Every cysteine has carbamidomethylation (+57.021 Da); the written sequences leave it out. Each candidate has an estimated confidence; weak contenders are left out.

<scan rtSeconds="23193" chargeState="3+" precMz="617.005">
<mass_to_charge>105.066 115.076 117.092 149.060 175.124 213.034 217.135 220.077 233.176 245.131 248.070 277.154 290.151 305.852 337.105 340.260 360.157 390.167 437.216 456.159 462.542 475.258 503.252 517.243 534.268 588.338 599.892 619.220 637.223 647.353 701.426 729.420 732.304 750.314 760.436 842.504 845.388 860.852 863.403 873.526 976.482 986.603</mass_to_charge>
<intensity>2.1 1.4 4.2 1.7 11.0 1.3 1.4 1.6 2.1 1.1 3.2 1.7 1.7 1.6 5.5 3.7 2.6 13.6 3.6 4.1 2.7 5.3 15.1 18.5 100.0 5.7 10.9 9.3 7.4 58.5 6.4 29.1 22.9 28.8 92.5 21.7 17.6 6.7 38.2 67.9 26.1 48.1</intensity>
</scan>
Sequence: SCPEYLLLLLLPFDR
Match confidence: 0.99
Modified residues: only the fixed ones | Elemental formula: C87H137N19O23S | Explained intensity: 87% | Backbone bonds with an ion: 10 of 14 | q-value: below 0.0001 | Source protein: p21-carboxy-terminal region-binding protein (BN1205_069240, B9Q8H2) | Protein positions: 362-376 | Residues the ladder does not order: S1-C2, P3-Y5, D14-R15
Marked peaks: 290.15 = y2, 437.22 = y3, 534.27 = y4, 647.35 = y5, 760.44 = y6, 873.53 = y7, 986.60 = y8, 248.07 = b2, 637.22 = b5, 750.31 = b6, 863.40 = b7, 976.48 = b8, 517.24 = y4-NH3, 456.16 = b4-H2O, 619.22 = b5-H2O, 732.30 = b6-H2O, 845.39 = b7-H2O, 220.08 = a2, 217.14 = int. PF-CO, 245.13 = int. PF, 277.15 = int. YL, 340.26 = int. LLL, 360.16 = int. PFD, 390.17 = int. PEY, 503.25 = int. PEYL, 729.42 = int. PEYLLL

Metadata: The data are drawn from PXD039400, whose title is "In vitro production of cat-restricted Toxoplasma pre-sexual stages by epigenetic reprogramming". The study's record names Homo sapiens and Toxoplasma gondii RH. The peptides come from proteins digested with trypsin. Analysis was carried out on Q Exactive HF.